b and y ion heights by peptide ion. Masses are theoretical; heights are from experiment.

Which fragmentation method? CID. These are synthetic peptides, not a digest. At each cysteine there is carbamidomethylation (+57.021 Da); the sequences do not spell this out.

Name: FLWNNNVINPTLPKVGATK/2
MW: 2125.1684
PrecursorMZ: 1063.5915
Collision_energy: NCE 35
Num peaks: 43
319.198 2 y3+
376.219 10 y4+
447.239 1 b3+
475.287 6 y5+
506.314 1 y10++
561.282 4 b4+
563.335 1 y11++
603.382 5 y6+
619.877 1 y12++
669.411 2 y13++
675.325 7 b5+
700.435 100 y7+
726.433 9 y14++
783.454 5 y15++
789.368 5 b6+
813.519 11 y8+
826.451 6 b14++
840.476 10 y16++
888.436 14 b7+
904.496 1 b16++
914.567 10 y9+
933.515 32 y17++
990.539 8 b18++
1001.520 14 b8+
1011.620 100 y10+
1115.563 20 b9+
1125.663 60 y11+
1212.616 2 b10+
1238.747 48 y12+
1313.664 4 b11+
1337.815 12 y13+
1426.748 23 b12+
1451.858 11 y14+
1523.801 2 b13+
1565.901 6 y15+
1651.896 1 b14+
1679.944 2 y16+
1750.964 12 b15+
1807.985 1 b16+
1866.023 1 y17+
1879.022 2 b17+
1979.107 1 y18+
1980.070 1 b18+

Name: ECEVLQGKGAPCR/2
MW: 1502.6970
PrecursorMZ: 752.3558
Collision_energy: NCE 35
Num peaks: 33
290.081 6 b2+
335.150 2 y2+
344.682 1 y6++
373.192 3 y7++
419.123 9 b3+
432.202 55 y3+
437.222 2 y8++
493.764 13 y9++
501.240 4 b9++
503.239 17 y4+
518.192 10 b4+
536.758 2 b10++
543.298 18 y10++
560.261 100 y5+
585.285 2 b11++
607.819 12 y11++
631.276 14 b5+
665.300 6 b12++
687.834 65 y12++
688.356 65 y6+
745.377 73 y7+
759.334 5 b6+
816.356 8 b7+
873.436 47 y8+
944.451 9 b8+
986.520 47 y9+
1001.472 7 b9+
1072.509 32 b10+
1085.588 16 y10+
1169.562 1 b11+
1214.631 7 y11+
1329.593 3 b12+
1374.662 1 y12+

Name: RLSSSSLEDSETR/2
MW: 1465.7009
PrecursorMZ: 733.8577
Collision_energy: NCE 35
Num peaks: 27
270.192 2 b2+
276.167 48 y2+
357.224 1 b3+
366.206 1 b7++
405.209 2 y3+
425.201 1 y7++
444.257 1 b4+
488.241 3 b9++
492.241 86 y4+
531.289 2 b5+
531.757 2 b10++
555.749 2 y10++
599.265 1 y11++
607.268 14 y5+
618.321 5 b6+
646.802 1 b12++
849.395 3 y7+
860.447 19 b8+
936.427 1 y8+
975.474 100 b9+
1023.459 3 y9+
1062.506 5 b10+
1110.491 3 y10+
1191.549 40 b11+
1197.523 6 y11+
1292.596 4 b12+
1310.607 5 y12+